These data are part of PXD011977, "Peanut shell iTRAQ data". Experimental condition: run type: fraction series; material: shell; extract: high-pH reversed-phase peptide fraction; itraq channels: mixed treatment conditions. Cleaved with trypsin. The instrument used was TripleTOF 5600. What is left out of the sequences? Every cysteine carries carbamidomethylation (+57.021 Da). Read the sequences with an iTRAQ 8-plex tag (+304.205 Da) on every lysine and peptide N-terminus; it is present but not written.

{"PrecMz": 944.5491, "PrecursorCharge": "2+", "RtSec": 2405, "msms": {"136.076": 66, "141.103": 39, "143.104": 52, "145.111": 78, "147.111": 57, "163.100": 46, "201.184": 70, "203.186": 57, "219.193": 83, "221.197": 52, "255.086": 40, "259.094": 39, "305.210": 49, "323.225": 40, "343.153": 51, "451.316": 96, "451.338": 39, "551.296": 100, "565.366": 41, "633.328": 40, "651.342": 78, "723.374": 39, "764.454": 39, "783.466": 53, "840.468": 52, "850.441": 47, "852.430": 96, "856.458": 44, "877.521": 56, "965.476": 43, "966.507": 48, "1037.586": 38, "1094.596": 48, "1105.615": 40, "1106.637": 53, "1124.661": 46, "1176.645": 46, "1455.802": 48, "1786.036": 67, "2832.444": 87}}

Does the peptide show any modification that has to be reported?
No, none.

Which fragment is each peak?
451.32 [y1+], 565.37 [y2+], 783.47 [y4+], 1124.66 [y7+], 1455.80 [y10+], 651.34 [b3+], 877.52 [b5+], 1105.62 [b7+], 1176.65 [b8+], 1106.64 [y7-H2O+], 633.33 [b3-H2O+], 305.21 [whole tag]

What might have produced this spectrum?
1. QSMLLLDAFNK [99%]